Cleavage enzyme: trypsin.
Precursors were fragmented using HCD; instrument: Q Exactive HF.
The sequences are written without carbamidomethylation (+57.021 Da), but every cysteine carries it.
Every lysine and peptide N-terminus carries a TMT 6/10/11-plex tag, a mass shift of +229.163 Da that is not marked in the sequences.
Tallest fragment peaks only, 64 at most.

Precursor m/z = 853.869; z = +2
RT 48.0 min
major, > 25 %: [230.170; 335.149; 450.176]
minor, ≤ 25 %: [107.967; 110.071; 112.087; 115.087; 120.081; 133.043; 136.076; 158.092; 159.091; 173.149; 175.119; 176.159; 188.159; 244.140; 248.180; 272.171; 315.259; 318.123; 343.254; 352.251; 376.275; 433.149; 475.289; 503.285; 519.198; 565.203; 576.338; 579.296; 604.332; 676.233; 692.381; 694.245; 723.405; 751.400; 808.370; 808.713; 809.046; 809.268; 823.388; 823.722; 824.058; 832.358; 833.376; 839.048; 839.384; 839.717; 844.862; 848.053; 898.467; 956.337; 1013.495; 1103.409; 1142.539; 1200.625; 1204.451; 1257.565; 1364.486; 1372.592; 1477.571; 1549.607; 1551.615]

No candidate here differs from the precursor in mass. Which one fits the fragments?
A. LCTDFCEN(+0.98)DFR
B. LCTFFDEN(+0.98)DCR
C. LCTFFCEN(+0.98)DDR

B, namely LCTFFDEN(+0.98)DCR.

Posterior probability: 0.99
Assignments: 335.149 [y(2)], 230.170 [cleaved tag], 450.176 [y(3)], 1013.495 [b(6)], 694.245 [y(5)], 1372.592 [b(9)], 175.119 [y(1)], 343.254 [b(1)], 751.400 [b(4)], 315.259 [a(1)], 318.123 [y(2)-NH3], 503.285 [b(2)], 1257.565 [b(8)], 604.332 [b(3)], 120.081 [imm F], 565.203 [y(4)], 133.043 [imm C(cam)], 1364.486 [y(10)], 158.092 [y(1)-NH3], 898.467 [b(5)], 1142.539 [b(7)], 112.087 [imm R-NH3], 723.405 [a(4)], 433.149 [y(3)-NH3], 576.338 [a(3)], 475.289 [a(2)], 1204.451 [y(9)], 1103.409 [y(8)], 844.862 [prec-H2O^2+], 809.268 [y(6)], 676.233 [y(5)-H2O], 956.337 [y(7)]